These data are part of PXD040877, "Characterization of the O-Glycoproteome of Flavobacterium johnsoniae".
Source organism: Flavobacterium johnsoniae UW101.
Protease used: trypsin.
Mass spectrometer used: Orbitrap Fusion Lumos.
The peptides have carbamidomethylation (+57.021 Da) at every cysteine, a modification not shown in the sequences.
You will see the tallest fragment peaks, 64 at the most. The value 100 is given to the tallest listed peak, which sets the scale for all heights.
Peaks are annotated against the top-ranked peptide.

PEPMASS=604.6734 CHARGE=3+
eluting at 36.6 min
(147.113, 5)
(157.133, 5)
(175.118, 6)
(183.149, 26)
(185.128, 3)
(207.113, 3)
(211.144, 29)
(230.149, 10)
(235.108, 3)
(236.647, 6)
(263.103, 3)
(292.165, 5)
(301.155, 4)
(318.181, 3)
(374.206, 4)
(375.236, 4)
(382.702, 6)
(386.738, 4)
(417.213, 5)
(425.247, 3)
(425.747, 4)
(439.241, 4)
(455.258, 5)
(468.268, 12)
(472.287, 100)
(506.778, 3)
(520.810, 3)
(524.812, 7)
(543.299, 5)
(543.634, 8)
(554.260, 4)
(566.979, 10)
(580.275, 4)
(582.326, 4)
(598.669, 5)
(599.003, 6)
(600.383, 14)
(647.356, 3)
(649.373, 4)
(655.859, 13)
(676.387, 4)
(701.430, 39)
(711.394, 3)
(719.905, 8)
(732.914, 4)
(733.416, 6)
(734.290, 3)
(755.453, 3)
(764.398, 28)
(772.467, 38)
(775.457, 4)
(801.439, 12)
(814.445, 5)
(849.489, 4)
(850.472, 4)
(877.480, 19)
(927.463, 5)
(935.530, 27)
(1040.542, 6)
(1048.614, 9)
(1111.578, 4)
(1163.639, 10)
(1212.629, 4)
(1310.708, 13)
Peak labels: 175.118 is y1 +R | 375.236 is y3 +LS | 472.287 is y4 +P | 236.647 is y4++ | 600.383 is y5 +K | 701.430 is y6 +T | 772.467 is y7 +A | 386.738 is y7++ | 935.530 is y8 +Y | 468.268 is y8++ | 1048.614 is y9 +I | 524.812 is y9++ | 1163.639 is y10 +D | 582.326 is y10++ | 1310.708 is y11 +F | 655.859 is y11++ | 719.905 is y12++ +K | 801.439 is y13++ +Y | 211.144 is b2 +(+26)-LA | 374.206 is b3 +Y | 649.373 is b5 +KF | 764.398 is b6 +D | 382.702 is b6++ | 877.480 is b7 +I | 439.241 is b7++ | 1040.542 is b8 +Y | 1111.578 is b9 +A | 1212.629 is b10 +T | 455.258 is y4-NH3 | 711.394 is y12-NH3++ | 183.149 is a2 | 849.489 is a7 | 598.669 is prec-H2O+++ | 599.003 is prec-NH3+++ | 207.113 is internal AY-CO | 230.149 is internal TK | 235.108 is internal AY | 263.103 is internal FD | 292.165 is internal YK | 554.260 is internal YKFD
Peptide matches:
1. (+26)-LAYKFDIYATKPLSR, leaning